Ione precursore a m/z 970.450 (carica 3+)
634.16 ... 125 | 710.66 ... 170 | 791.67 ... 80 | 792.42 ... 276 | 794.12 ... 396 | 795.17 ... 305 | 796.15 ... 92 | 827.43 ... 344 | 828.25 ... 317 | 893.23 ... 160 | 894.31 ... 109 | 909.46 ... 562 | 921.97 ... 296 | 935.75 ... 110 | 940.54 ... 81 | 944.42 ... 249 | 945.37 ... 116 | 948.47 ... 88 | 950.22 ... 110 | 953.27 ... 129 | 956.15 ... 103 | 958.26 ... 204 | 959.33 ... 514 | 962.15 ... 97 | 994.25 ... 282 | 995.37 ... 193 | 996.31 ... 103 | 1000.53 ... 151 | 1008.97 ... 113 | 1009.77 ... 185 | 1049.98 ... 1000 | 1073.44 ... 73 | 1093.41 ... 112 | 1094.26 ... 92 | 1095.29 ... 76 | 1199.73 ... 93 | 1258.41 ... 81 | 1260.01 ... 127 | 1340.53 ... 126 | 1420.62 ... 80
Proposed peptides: {"(+229.16)-NVVQQQFC(+57.02)GEYAYVTVC(+57.02)NQC(+57.02)GR": "very likely"}
PTMs: a TMT 6/10/11-plex tag on the N-terminus, carbamidomethylation on C8, carbamidomethylation on C17 and carbamidomethylation on C20
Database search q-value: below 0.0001
Organism: Mus musculus
Residues the ladder does not order: N1-F7, C8-Y11, N18-Q19, C20-R22
Fragment assignments: 634.16 = y5+; 791.67 = b11++; 794.12 = y6+; 827.43 = b12++; 893.23 = y7+; 894.31 = y7+ M+1; 958.26 = b14++; 994.25 = y8+; 995.37 = y8+ M+1; 1008.97 = b15++; 1073.44 = b7+; 1093.41 = y9+; 1094.26 = y9+ M+1; 1260.01 = b19++

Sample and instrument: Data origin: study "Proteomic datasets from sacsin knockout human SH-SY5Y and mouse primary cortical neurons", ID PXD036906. The sample was taken from Mus musculus. Peptides were produced with trypsin as the protease. Precursors were fragmented using CID. Low-resolution MS/MS; allow 0.5 m/z on fragment masses.